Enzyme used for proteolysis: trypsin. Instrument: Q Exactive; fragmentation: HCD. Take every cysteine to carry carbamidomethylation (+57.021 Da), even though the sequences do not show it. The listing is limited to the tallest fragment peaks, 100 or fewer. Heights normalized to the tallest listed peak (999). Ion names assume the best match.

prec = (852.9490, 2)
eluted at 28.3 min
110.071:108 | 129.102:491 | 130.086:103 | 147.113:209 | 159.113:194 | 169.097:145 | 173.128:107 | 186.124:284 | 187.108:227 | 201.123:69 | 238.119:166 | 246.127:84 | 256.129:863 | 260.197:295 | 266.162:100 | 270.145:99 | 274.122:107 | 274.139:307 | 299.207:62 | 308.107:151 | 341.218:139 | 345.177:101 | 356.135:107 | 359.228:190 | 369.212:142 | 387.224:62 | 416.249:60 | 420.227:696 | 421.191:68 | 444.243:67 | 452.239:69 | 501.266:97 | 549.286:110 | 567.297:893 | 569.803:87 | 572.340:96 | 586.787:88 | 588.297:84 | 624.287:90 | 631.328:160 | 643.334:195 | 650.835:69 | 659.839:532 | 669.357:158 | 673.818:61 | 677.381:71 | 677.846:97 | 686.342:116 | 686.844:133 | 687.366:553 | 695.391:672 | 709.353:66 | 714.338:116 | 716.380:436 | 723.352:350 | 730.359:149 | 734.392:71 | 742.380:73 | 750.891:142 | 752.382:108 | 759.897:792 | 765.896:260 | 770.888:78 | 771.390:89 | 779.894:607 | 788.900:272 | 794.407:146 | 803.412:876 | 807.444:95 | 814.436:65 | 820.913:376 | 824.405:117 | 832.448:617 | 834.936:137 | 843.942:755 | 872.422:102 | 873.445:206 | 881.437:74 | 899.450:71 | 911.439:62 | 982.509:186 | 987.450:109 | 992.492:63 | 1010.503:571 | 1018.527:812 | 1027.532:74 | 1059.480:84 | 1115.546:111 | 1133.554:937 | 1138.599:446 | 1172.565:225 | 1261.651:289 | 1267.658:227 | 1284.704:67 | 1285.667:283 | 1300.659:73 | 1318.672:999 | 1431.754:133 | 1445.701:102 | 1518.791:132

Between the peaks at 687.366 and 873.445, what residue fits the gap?
Here the gap is 186.079, a match for tryptophan (W) with its residue mass of 186.079.

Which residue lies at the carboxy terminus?
Residue: lysine (K).

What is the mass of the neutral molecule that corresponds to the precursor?
1703.883 Da, the result of (m/z minus 1.00728) times 2.

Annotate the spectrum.
110.07 = imm H; 129.10 = y1-H2O; 130.09 = y1-NH3; 147.11 = y1; 159.11 = a2; 169.10 = b2-H2O; 173.13 = internal SL-CO; 186.12 = internal GK; 187.11 = b2; 201.12 = internal SL; 246.13 = internal CL-CO; 256.13 = b3-H2O; 260.20 = y2; 266.16 = internal HK; 274.12 = internal CL; 274.14 = b3; 299.21 = internal LGK; 308.11 = internal FC; 345.18 = internal SSLG; 359.23 = a4; 369.21 = b4-H2O; 387.22 = b4; 416.25 = a5; 420.23 = y3; 421.19 = internal FCL; 444.24 = b5; 452.24 = internal WHK; 549.29 = y4-H2O; 567.30 = y4; 569.80 = b10++; 572.34 = b6; 631.33 = y9++; 643.33 = b11++; 650.84 = y10-H2O++; 659.84 = y10++; 669.36 = b7-H2O; 687.37 = b7; 695.39 = y5; 716.38 = y11++; 723.35 = b12++; 750.89 = y12-H2O++; 759.90 = y12++; 770.89 = b13-H2O++; 771.39 = b13-H2O++ M+1; 779.89 = b13++; 794.41 = y13-H2O++; 803.41 = y13++; 832.45 = y6; 843.94 = parent-H2O++; 873.45 = b8; 982.51 = a9; 992.49 = b9-H2O; 1010.50 = b9; 1018.53 = y7; 1115.55 = y8-H2O; 1133.55 = y8; 1138.60 = b10; 1261.65 = y9; 1267.66 = b11-H2O; 1285.67 = b11; 1300.66 = y10-H2O; 1318.67 = y10; 1431.75 = y11; 1445.70 = b12; 1518.79 = y12

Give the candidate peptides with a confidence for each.
- VSSLGKDWHKFCLK (99%)

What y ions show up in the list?
y1, y2, y3, y4, y5, y6, y7, y8, y9, y10, y11, y12 and y13.

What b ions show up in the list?
b2, b3, b4, b5, b6, b7, b8, b9, b10, b11, b12 and b13.

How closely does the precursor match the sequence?
Computed m/z 852.9481, giving +1.0 ppm error.